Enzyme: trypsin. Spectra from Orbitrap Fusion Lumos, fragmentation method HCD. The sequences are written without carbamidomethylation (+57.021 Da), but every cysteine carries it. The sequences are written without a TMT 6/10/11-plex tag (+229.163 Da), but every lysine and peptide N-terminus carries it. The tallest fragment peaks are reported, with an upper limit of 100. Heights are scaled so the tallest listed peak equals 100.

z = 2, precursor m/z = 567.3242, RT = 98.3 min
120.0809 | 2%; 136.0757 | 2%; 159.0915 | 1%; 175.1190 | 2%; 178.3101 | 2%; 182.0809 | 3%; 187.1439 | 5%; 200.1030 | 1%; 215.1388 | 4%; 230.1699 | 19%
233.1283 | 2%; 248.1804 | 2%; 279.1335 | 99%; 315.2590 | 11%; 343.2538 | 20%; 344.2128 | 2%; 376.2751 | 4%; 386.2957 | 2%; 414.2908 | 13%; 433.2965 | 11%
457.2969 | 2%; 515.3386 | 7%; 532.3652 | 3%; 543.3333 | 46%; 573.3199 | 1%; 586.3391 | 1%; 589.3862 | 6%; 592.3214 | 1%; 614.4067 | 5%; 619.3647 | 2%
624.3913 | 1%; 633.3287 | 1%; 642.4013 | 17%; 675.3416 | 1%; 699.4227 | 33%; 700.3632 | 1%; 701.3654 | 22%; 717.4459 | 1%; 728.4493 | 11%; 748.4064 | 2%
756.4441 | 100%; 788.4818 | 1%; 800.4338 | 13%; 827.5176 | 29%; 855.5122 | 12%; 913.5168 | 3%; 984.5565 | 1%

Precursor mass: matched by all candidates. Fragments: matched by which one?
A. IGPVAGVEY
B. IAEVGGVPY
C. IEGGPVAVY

IAEVGGVPY, candidate B. The b and y ion matches total 2 for A, 9 for B and 3 for C.

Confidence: high
Peaks accounted for:
756.4441 b6
279.1335 y2
543.3333 b3
699.4227 b5
827.5176 a7
343.2538 b1
230.1699 cleaved tag
642.4013 b4
414.2908 b2
855.5122 b7
728.4493 a6
315.2590 a1
515.3386 a3
614.4067 a4
182.0809 y1
136.0757 Y immonium
386.2957 a2
624.3913 b4-H2O